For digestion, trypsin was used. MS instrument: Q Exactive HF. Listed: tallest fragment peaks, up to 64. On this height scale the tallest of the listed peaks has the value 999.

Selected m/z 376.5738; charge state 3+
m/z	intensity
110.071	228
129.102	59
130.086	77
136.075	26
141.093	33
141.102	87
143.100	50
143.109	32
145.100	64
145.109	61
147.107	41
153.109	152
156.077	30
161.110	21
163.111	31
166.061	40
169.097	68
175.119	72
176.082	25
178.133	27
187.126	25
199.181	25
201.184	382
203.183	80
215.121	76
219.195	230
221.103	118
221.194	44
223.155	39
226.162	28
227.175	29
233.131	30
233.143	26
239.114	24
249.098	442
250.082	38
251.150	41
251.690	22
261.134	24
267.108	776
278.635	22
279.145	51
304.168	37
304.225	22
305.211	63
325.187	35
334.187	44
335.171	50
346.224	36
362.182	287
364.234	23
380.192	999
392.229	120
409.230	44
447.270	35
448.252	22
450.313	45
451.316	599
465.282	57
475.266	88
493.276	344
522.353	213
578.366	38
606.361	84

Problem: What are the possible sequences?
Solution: EHILLAK[iTRAQ8plex] [0.95]

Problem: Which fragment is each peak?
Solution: 110.071 is immonium H, 199.181 is int(IL-CO), 223.155 is int(HI-CO), 226.162 is y1 2+, 227.175 is int(IL), 239.114 is a2, 249.098 is b2-H2O, 251.150 is int(HI), 267.108 is b2, 305.211 is whole tag, 362.182 is b3-H2O, 364.234 is int(HIL), 380.192 is b3, 451.316 is y1, 465.282 is a4, 475.266 is b4-H2O, 493.276 is b4, 522.353 is y2, 578.366 is a5, 606.361 is b5

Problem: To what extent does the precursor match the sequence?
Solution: By calculation the m/z is 376.5745, which means an error of -1.9 ppm.

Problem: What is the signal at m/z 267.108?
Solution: m/z: 267.108 | Ion: b2 | Description: the first 2 residues (EH), charge 1+